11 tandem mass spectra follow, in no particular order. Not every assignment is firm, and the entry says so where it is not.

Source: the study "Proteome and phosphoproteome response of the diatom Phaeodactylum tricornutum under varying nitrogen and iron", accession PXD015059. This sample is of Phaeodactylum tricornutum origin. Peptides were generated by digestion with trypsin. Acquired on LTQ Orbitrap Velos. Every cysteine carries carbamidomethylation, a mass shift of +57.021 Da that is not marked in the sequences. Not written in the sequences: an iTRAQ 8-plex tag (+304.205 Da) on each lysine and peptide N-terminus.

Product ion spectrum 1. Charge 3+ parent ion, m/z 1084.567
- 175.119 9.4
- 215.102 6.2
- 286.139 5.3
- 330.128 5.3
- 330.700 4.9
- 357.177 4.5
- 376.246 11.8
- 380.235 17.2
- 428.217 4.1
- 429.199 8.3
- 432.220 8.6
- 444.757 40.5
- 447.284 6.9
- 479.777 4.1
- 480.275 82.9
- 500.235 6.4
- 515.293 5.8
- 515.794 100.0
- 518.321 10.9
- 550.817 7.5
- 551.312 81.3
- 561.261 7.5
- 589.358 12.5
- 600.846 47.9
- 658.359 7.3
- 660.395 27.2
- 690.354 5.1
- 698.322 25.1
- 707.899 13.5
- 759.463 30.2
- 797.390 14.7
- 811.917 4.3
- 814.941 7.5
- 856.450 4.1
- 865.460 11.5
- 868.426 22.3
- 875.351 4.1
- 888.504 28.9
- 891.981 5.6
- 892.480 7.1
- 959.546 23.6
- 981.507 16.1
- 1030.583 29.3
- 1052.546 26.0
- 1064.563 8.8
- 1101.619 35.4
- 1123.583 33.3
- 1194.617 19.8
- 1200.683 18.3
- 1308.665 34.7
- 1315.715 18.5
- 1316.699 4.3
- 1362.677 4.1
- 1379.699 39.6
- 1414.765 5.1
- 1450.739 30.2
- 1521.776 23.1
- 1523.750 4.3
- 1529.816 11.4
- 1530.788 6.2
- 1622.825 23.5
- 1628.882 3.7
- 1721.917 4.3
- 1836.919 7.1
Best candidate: AAAAAVEAAAVDVDVTAAANAAALAVHEAADR at M+1
Assignment confidence: firm, 99%
Matched peaks: y1 175.119 | int VD 215.102 | int AVD 286.139 | int DVD 330.128 | int AAVD 357.177 | b1 376.246 | int VDVD 429.199 | y4 432.220 | b2 447.284 | b3 518.321 | y5 561.261 | b4 589.358 | b5 660.395 | y14(2+) 690.354 | y6 698.322 | b6 759.463 | y7 797.390 | y17(2+) 811.917 | y8 868.426 | b7 888.504 | b8 959.546 | y9 981.507 | b9 1030.583 | y10 1052.546 | b10 1101.619 | y11 1123.583 | y12 1194.617 | b11 1200.683 | y13 1308.665 | b12 1315.715 | y14-NH3 1362.677 | y14 1379.699 | y15 1450.739 | y16 1521.776 | b14 1529.816 | y17 1622.825 | b15 1628.882 | y19 1836.919

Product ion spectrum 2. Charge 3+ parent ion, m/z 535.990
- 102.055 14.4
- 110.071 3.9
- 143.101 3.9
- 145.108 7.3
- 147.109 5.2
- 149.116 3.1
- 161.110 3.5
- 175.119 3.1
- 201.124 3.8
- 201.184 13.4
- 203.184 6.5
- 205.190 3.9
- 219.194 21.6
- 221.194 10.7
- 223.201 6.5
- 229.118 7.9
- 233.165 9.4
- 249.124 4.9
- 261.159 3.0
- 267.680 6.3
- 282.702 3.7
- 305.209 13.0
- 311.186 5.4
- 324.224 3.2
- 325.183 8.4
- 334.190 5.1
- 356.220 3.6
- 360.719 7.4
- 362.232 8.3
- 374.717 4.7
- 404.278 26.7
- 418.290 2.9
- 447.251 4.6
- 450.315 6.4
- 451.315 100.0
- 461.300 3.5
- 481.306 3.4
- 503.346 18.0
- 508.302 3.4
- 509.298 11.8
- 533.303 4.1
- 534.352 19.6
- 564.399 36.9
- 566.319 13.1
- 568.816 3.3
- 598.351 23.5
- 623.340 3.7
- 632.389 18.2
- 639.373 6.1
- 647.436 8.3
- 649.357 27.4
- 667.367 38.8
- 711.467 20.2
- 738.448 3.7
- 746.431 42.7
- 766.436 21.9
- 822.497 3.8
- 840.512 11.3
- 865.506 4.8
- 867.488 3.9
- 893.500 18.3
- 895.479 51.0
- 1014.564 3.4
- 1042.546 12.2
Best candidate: VVENFLM(ox)K at M+2
Assignment confidence: good, 95%
Matched peaks: Imm-E 102.055 | tag ion 305.209 | y3-CH4SO(2+) 324.224 | y3(2+) 356.220 | b1 404.278 | y1 451.315 | b2 503.346 | y2-CH4SO 534.352 | y2 598.351 | b3 632.389 | y3-CH4SO 647.436 | b4 746.431 | a5 865.506 | b5 893.500
Probably co-isolated: GFGTVQFLK, charge 3, m/z 535.66; its peaks: b2 509.298 | y2 564.399 | b3 566.319 | b4 667.367 | y3 711.467 | b5 766.436

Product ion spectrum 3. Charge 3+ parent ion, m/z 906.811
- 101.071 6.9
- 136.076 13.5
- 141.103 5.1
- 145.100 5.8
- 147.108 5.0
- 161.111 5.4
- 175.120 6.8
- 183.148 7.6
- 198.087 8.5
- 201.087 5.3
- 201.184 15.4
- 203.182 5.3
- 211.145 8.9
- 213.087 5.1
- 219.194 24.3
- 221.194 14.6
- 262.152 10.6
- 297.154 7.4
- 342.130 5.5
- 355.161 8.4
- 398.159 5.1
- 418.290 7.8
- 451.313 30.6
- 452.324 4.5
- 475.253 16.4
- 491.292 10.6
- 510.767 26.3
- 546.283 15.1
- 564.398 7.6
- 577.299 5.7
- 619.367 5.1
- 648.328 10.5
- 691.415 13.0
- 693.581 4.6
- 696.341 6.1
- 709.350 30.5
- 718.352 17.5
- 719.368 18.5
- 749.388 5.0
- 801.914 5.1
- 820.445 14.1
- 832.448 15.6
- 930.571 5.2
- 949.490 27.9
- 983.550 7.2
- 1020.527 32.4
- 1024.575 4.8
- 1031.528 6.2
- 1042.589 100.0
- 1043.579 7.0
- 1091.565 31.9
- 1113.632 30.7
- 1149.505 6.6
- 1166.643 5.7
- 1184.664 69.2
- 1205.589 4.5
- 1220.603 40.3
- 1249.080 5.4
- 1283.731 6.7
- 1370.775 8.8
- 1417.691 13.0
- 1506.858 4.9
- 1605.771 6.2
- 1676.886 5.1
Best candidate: WTVQ(deam)EAAEQSVAAPLIAASLDSR
Assignment confidence: firm, 99%
Matched peaks: Imm-Q 101.071 | y1 175.120 | int PL-CO 183.148 | int EA 201.087 | int PL 211.145 | y2 262.152 | b1 491.292 | y5 577.299 | y6 648.328 | b3 691.415 | y7 719.368 | b4 820.445 | y8 832.448 | b5 949.490 | b6 1020.527 | y10-H2O 1024.575 | y10 1042.589 | b7 1091.565 | y11 1113.632 | y12-H2O 1166.643 | y12 1184.664 | b8 1220.603 | y13 1283.731 | y14 1370.775 | b10-H2O 1417.691

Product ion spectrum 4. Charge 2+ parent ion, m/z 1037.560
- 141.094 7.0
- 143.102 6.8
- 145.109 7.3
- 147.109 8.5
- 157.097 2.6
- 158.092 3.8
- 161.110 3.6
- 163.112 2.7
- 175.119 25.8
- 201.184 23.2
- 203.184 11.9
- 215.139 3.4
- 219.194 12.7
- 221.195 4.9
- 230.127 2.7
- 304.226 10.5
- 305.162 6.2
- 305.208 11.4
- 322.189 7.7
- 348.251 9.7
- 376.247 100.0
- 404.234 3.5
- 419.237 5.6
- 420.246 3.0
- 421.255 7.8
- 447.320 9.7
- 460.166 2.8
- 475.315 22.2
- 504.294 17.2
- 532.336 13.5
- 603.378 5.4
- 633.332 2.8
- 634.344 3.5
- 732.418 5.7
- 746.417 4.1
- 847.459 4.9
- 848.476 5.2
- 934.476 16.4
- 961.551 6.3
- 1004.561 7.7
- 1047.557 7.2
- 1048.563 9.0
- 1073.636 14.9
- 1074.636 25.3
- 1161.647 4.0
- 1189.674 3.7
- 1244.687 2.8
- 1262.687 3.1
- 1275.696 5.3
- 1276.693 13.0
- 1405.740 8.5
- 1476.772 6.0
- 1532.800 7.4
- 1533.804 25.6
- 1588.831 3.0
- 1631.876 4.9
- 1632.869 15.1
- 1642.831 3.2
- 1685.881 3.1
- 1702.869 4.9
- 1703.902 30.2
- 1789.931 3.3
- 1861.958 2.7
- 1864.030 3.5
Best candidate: AVGAESDLLTLEM(ox)VFR at M+3
Assignment confidence: firm, 99%
Matched peaks: int VG 157.097 | y1-NH3 158.092 | y1 175.119 | int LT 215.139 | y2-NH3 305.162 | y2 322.189 | a1 348.251 | b1 376.247 | y3-NH3 404.234 | y3 421.255 | a2 447.320 | b2 475.315 | y4-CH4SO 504.294 | b3 532.336 | b4 603.378 | y5-CH4SO 633.332 | b5 732.418 | y6-CH4SO 746.417 | b7 934.476 | b8 1047.557 | b8 M+1 1048.563 | y9-CH4SO 1073.636 | y9-CH4SO M+1 1074.636 | y11-CH4SO 1275.696 | y11-CH4SO M+1 1276.693 | y14-CH4SO 1532.800 | y14-CH4SO M+1 1533.804 | b13-H2O 1632.869

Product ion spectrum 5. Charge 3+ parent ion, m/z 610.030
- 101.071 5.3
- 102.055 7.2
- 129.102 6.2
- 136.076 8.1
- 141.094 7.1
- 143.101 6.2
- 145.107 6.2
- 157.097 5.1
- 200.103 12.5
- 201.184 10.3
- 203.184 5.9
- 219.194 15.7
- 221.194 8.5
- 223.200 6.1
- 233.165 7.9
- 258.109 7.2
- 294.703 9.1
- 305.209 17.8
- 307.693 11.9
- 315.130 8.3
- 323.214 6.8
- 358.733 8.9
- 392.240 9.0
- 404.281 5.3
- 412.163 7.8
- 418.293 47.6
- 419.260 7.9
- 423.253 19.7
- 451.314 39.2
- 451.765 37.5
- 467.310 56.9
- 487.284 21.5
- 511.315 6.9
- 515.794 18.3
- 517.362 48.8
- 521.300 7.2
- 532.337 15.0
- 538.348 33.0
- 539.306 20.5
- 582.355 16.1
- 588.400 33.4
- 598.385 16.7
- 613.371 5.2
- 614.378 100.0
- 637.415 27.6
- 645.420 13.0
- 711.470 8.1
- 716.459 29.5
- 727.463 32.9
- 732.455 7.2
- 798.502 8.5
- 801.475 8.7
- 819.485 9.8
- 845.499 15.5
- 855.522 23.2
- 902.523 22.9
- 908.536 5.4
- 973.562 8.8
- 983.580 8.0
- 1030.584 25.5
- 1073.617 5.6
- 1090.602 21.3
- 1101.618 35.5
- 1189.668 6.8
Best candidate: NLLSSVDGVVSK at M+2
Assignment confidence: firm, 99%
Matched peaks: tag ion 305.209 | y1 451.314 | b2 532.337 | y2 538.348 | y8-NH3(2+) 539.306 | y3 637.415 | b3 645.420 | b4 732.455 | b5-H2O 801.475 | b5 819.485 | y6 908.536 | b8 1090.602 | b9 1189.668

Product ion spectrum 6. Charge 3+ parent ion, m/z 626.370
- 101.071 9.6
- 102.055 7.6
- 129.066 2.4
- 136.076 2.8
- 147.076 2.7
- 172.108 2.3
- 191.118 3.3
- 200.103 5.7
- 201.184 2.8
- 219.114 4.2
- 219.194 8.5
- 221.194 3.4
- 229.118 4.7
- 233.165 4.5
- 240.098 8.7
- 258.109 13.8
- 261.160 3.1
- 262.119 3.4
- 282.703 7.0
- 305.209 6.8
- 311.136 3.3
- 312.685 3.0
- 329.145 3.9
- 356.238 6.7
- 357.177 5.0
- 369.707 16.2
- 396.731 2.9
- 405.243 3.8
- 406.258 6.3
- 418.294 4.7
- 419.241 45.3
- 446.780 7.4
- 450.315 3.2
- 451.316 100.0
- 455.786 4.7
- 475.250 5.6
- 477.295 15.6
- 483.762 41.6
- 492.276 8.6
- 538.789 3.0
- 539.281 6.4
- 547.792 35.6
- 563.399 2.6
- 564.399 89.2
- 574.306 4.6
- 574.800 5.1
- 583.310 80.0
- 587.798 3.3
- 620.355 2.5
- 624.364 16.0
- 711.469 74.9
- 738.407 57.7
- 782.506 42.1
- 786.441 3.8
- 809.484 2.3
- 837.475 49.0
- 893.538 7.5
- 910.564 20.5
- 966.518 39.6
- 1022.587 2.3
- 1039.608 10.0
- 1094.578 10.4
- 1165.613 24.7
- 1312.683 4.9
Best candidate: TAFNVEQAFLK at M+1
Assignment confidence: firm, 99%
Matched peaks: Imm-Q 101.071 | Imm-E 102.055 | int QA-CO 172.108 | int AF-CO 191.118 | int QA 200.103 | int AF 219.114 | int VE 229.118 | int FL-CO 233.165 | int EQ-H2O 240.098 | int EQ 258.109 | int FL 261.160 | int FN 262.119 | y2(2+) 282.703 | int EQA-H2O 311.136 | int EQA 329.145 | y3(2+) 356.238 | int VEQ 357.177 | b1 406.258 | y1 451.316 | y5(2+) 455.786 | b2 477.295 | y2 564.399 | parent-NH3(3+) 620.355 | b3 624.364 | y3 711.469 | b4 738.407 | y4 782.506 | a5 809.484 | b5 837.475 | y5-NH3 893.538 | y5 910.564 | b6 966.518 | y6-NH3 1022.587 | y6 1039.608 | b7 1094.578 | b8 1165.613 | b9 1312.683

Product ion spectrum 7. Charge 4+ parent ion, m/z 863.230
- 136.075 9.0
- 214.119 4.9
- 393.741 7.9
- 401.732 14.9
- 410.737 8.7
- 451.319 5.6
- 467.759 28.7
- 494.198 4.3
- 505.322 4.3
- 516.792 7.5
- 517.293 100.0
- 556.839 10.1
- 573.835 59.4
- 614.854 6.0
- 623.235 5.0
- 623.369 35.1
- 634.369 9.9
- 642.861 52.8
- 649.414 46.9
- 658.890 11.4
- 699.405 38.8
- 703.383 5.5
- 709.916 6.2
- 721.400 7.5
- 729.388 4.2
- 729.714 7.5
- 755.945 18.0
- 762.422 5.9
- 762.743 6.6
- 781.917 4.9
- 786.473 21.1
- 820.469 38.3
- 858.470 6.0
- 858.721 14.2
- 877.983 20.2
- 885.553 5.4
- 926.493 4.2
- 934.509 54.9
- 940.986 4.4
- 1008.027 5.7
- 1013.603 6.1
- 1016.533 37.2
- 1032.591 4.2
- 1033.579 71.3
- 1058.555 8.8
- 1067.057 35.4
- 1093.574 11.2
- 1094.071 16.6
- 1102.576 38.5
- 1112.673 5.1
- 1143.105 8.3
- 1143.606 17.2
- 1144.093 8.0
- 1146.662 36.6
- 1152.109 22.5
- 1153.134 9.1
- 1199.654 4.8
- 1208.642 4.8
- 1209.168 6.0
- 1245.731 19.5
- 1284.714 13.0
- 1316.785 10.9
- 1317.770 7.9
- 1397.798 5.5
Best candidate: SIESVNVIVATYNDELLGDVQVHPTK at M+1
Assignment confidence: firm, 99%
Matched peaks: Imm-Y 136.075 | int VN 214.119 | y4(2+) 393.741 | y1 451.319 | b2 505.322 | y7(2+) 556.839 | b3 634.369 | y9(2+) 642.861 | y3 649.414 | y10(2+) 699.405 | b4-H2O 703.383 | b4 721.400 | y11(2+) 755.945 | y4 786.473 | b5 820.469 | parent-H2O(4+) 858.470 | parent-NH3(4+) 858.721 | y13(2+) 877.983 | y5 885.553 | y14-NH3(2+) 926.493 | b6 934.509 | y15-NH3(2+) 1008.027 | y6 1013.603 | y15(2+) 1016.533 | b7 1033.579 | y16(2+) 1067.057 | y17-H2O(2+) 1093.574 | y17-NH3(2+) 1094.071 | y17(2+) 1102.576 | y7 1112.673 | y18-H2O(2+) 1143.105 | y18-NH3(2+) 1143.606 | b8 1146.662 | y18(2+) 1152.109 | y19-H2O(2+) 1199.654 | y19(2+) 1208.642 | b9 1245.731 | y9 1284.714 | y10 1397.798

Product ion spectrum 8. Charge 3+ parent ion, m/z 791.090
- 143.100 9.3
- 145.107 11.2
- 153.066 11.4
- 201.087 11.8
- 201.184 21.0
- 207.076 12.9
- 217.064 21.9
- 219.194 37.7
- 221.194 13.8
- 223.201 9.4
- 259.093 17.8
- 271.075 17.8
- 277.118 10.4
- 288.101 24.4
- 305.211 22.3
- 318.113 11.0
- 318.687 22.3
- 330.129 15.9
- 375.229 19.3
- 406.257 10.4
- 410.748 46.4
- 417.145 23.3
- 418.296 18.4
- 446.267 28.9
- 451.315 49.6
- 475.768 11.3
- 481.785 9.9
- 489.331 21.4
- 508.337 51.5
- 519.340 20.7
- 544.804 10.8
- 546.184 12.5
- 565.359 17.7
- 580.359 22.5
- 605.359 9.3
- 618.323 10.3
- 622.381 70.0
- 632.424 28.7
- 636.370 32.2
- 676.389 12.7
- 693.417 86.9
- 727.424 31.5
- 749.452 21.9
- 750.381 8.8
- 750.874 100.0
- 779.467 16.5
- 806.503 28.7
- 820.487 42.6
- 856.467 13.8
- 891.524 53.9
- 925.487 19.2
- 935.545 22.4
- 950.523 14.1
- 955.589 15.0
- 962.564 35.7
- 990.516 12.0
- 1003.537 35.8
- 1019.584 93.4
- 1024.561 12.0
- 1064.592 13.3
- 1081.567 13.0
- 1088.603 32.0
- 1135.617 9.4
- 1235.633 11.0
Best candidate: YSIEQVGVTVDFYGGK at M+1
Assignment confidence: fair, 75%
Alternatives: anything else - speculative, 25%
Matched peaks: tag ion 305.211 | y1 451.315 | y2 508.337 | y3 565.359 | b5 925.487 | y6 990.516 | b6 1024.561 | b7 1081.567

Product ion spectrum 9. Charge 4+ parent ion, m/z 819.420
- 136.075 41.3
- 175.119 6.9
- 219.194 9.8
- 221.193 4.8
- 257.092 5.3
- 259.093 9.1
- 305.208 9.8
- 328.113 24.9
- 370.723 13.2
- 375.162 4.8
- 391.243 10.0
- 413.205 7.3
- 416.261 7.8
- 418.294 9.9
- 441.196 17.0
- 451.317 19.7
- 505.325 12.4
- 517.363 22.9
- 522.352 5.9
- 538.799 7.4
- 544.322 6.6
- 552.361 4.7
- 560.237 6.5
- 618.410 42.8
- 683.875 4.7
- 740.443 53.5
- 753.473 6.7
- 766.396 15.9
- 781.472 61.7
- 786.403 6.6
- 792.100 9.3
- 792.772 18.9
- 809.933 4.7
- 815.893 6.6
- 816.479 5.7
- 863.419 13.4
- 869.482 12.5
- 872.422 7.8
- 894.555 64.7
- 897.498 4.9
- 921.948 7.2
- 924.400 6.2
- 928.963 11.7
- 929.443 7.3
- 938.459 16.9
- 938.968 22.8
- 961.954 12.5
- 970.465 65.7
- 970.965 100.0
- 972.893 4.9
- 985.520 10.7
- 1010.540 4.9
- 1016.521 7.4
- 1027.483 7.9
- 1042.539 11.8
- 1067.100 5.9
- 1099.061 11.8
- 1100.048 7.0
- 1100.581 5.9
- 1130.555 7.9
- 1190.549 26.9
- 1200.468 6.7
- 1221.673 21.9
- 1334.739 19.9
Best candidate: SILYLPDDLPPTYSYTNM(ox)EPVQGALR at M+1
Assignment confidence: firm, 98%
Matched peaks: Imm-Y 136.075 | y1 175.119 | int PDD 328.113 | y7(2+) 370.723 | y4 416.261 | int LPDD 441.196 | b2 505.325 | y5 544.322 | b3 618.410 | y7 740.443 | b4 781.472 | y8 869.482 | b5 894.555 | y16(2+) 921.948 | y17-CH4SO(2+) 938.459 | y17-CH4SO(2+) M+1 938.968 | y17-NH3(2+) 961.954 | y17(2+) 970.465 | y17(2+) M+1 970.965 | y9 1016.521 | y10 1130.555 | y21(2+) 1190.549 | b8 1221.673 | b9 1334.739

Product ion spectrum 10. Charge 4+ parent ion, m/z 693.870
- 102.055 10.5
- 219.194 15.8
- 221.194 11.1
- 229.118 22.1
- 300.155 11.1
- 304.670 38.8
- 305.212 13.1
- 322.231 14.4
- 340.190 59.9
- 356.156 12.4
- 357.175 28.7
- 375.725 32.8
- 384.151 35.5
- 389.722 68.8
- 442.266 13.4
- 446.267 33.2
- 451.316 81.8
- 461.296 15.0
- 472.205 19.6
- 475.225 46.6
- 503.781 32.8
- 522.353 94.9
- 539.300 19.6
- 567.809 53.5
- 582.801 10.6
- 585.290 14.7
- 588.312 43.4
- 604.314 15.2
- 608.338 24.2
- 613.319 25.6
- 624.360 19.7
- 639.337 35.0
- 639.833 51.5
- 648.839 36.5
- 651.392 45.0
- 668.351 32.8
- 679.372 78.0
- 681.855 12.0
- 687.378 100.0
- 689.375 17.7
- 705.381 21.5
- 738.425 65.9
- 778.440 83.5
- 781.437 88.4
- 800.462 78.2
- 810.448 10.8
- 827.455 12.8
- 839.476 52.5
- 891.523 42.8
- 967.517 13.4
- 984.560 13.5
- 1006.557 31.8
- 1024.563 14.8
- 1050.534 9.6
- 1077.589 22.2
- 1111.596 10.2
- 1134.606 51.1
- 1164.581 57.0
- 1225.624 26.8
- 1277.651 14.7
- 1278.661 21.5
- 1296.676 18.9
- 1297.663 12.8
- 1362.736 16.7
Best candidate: GVM(ox)AVIDAGIDLAGGSGQTSEAK at M+1
Assignment confidence: firm, 99%
Matched peaks: Imm-E 102.055 | int ID 229.118 | int IDA 300.155 | tag ion 305.212 | int IDAG 357.175 | y1 451.316 | b2 461.296 | y7-H2O(2+) 503.781 | y2 522.353 | y10-H2O(2+) 604.314 | b3 608.338 | y10(2+) 613.319 | y11-H2O(2+) 639.833 | y11(2+) 648.839 | y3 651.392 | b4 679.372 | parent-NH3(4+) 689.375 | y12(2+) 705.381 | y4 738.425 | b5 778.440 | y5 839.476 | b6 891.523 | y6 967.517 | b7 1006.557 | y7 1024.563 | b8 1077.589 | y8 1111.596 | b9 1134.606 | y10 1225.624 | y11-H2O 1278.661 | y11 1296.676 | b11 1362.736

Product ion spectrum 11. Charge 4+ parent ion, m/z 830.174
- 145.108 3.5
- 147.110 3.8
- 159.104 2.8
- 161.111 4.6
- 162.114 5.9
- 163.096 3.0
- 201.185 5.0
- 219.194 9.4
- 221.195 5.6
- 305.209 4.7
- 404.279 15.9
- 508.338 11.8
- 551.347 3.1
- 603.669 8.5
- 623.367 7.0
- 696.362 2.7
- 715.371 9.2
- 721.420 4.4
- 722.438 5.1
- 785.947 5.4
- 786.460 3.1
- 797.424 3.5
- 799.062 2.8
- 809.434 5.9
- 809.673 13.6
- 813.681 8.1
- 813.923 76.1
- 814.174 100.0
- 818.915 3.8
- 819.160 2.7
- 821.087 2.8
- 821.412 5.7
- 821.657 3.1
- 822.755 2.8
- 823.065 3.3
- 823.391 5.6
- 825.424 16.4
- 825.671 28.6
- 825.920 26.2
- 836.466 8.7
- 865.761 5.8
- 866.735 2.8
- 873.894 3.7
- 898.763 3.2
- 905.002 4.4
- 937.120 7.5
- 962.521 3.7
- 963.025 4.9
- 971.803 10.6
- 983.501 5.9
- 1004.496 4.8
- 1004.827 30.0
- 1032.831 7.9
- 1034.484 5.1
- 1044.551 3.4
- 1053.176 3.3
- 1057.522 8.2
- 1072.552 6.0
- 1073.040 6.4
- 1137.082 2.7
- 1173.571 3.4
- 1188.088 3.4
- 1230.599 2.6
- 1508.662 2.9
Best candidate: VFGM(ox)TSTEGYDHTESKAEVDGK at M+1
Assignment confidence: firm, 99%
Matched peaks: b1 404.279 | y2 508.338 | b2 551.347 | y11(3+) 603.669 | y3 623.367 | y13(3+) 696.362 | y14(3+) 715.371 | y8(2+) 721.420 | y4 722.438 | y9(2+) 785.947 | b16(3+) 799.062 | parent-CH4SO(4+) 813.923 | parent-CH4SO(4+) M+1 814.174 | y17(3+) 821.087 | b17(3+) 822.755 | b12(2+) 823.391 | parent-H2O(4+) 825.424 | parent-NH3(4+) 825.671 | parent-NH3(4+) M+1 825.920 | y10(2+) 836.466 | b18(3+) 865.761 | b13(2+) 873.894 | b19(3+) 898.763 | y11(2+) 905.002 | b20(3+) 937.120 | y12(2+) 962.521 | y12(2+) M+1 963.025 | y21(3+) 971.803 | b7 1044.551 | y14(2+) 1072.552 | y15(2+) 1137.082 | b8 1173.571 | b9 1230.599 | b11 1508.662